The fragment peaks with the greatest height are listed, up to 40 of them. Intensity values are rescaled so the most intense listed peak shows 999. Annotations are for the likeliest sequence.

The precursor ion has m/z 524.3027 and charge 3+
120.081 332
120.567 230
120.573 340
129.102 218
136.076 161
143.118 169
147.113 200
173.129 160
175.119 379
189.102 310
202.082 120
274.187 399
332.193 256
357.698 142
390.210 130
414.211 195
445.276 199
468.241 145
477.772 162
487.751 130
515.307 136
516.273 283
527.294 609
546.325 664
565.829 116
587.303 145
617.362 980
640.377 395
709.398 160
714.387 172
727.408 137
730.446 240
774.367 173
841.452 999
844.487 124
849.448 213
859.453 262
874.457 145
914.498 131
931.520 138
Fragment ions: 147.11 = y1, 332.19 = y3, 445.28 = y4, 546.33 = y5, 617.36 = y6, 730.45 = y7, 844.49 = y8, 931.52 = y9, 414.21 = b3, 527.29 = b4, 640.38 = b5, 727.41 = b6, 841.45 = b7, 477.77 = b8 2+, 129.10 = y1-H2O, 914.50 = y9-NH3, 709.40 = b6-H2O, 202.08 = int(SN)
Peptide call: RQEILSNLATIGQK, probability 99%
Chemical formula: C67H119N21O22; Backbone bonds with an ion: 10 of 13; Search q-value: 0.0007; Observed mass: 1569.886 Da; Residues whose order the peaks leave open: R1-E3, G12-Q13

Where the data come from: The proteins were cleaved with trypsin. Instrument: Orbitrap Ascend.